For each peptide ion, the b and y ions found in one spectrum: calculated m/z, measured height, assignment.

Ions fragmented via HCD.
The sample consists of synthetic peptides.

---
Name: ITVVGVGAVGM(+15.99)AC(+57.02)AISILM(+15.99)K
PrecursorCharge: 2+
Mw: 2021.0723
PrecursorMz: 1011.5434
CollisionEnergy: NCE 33
peak_mz: [147.113, 215.139, 294.148, 314.207, 407.232, 607.348]
int: [839, 819, 476, 774, 999, 824]
ann: ["y1", "b2", "y2", "b3", "y3", "y5"]

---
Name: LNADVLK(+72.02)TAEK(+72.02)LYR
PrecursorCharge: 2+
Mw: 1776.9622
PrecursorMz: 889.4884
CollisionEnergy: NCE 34
peak_mz: [175.119, 228.134, 299.171, 338.182, 414.198, 451.266, 513.267, 626.351, 633.359, 651.382, 780.425, 851.462, 952.510, 1152.626, 1265.710, 1364.778, 1479.805, 1550.842]
int: [500, 519, 173, 188, 276, 149, 137, 46, 34, 213, 185, 404, 999, 999, 979, 323, 230, 159]
ann: ["y1", "b2", "b3", "y2", "b4", "y3", "b5", "b6", "y9++", "y4", "y5", "y6", "y7", "y8", "y9", "y10", "y11", "y12"]

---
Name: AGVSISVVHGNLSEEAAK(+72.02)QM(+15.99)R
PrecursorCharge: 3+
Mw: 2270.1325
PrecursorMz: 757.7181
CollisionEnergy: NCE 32
peak_mz: [129.066, 175.119, 228.134, 315.166, 322.154, 325.668, 361.187, 396.705, 428.250, 450.213, 461.227, 511.275, 515.282, 525.748, 567.817, 611.333, 614.351, 625.806, 650.329, 675.854, 711.338, 721.366, 740.376, 775.894, 779.868, 792.403, 829.402, 850.478, 878.936, 907.500, 921.446, 922.452, 975.500, 978.994, 1021.543, 1022.510, 1050.488, 1072.044, 1100.555, 1134.627, 1137.521, 1221.659, 1250.604, 1350.701, 1364.647, 1421.669, 1479.744, 1550.781, 1558.728, 1621.818]
int: [312, 623, 794, 649, 344, 235, 192, 220, 81, 887, 131, 72, 52, 18, 83, 154, 6, 12, 827, 44, 74, 910, 408, 41, 480, 670, 378, 82, 231, 284, 545, 999, 16, 484, 342, 864, 398, 39, 39, 175, 495, 39, 134, 111, 72, 351, 14, 43, 125, 35]
ann: ["b2", "y1", "b3", "b4", "y2", "y4++", "y5++", "y6++", "b5", "y3", "y7++", "b11++", "b6", "y8++", "b12++", "b13++", "b7", "y10++", "y4", "b14++", "y12++", "y5", "b15++", "b16++", "y13++", "y6", "y14++", "b9", "y15++", "b10", "y7", "y16++", "b19++", "y17++", "b11", "y18++", "y8", "y19++", "y20++", "b12", "y9", "b13", "y10", "b14", "y11", "y12", "b15", "b16", "y13", "b17"]

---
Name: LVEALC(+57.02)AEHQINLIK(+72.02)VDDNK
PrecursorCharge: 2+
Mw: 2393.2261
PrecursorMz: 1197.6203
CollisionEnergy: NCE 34
peak_mz: [147.113, 213.160, 261.156, 342.202, 376.183, 413.239, 491.210, 590.278, 790.394, 903.478]
int: [253, 555, 999, 501, 297, 414, 910, 672, 663, 285]
ann: ["y1", "b2", "y2", "b3", "y3", "b4", "y4", "y5", "y6", "y7"]

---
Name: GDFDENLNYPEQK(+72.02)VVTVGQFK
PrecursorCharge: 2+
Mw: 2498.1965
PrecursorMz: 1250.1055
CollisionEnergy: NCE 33
peak_mz: [147.113, 294.181, 479.261, 578.330, 679.377, 778.446, 877.514, 1431.784]
int: [278, 328, 999, 269, 828, 430, 194, 531]
ann: ["y1", "y2", "y4", "y5", "y6", "y7", "y8", "y12"]

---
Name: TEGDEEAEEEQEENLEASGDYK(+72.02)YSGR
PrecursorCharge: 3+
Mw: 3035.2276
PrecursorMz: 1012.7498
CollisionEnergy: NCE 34
peak_mz: [175.119, 231.098, 232.140, 319.172, 403.146, 482.236, 532.189, 661.231, 682.352, 732.268, 845.415, 861.311, 960.442, 990.353, 1017.464, 1104.496, 1119.396, 1175.533, 1304.575, 1376.497, 1417.659]
int: [339, 231, 148, 356, 137, 483, 112, 156, 280, 96, 757, 123, 148, 174, 646, 765, 125, 999, 595, 63, 117]
ann: ["y1", "b2", "y2", "y3", "b4", "y4", "b5", "b6", "y5", "b7", "y6", "b8", "y7", "b9", "y8", "y9", "b10", "y10", "y11", "b12", "y12"]

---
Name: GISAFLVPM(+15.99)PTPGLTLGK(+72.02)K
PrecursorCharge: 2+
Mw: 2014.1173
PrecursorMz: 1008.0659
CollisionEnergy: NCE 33
peak_mz: [147.113, 171.113, 258.145, 329.182, 347.229, 404.250, 476.250, 517.334, 589.334, 618.382, 885.540, 1083.641, 1327.729]
int: [251, 200, 245, 214, 139, 114, 385, 116, 93, 239, 999, 556, 389]
ann: ["y1", "b2", "b3", "b4", "y2", "y3", "b5", "y4", "b6", "y5", "y8", "y10", "y12"]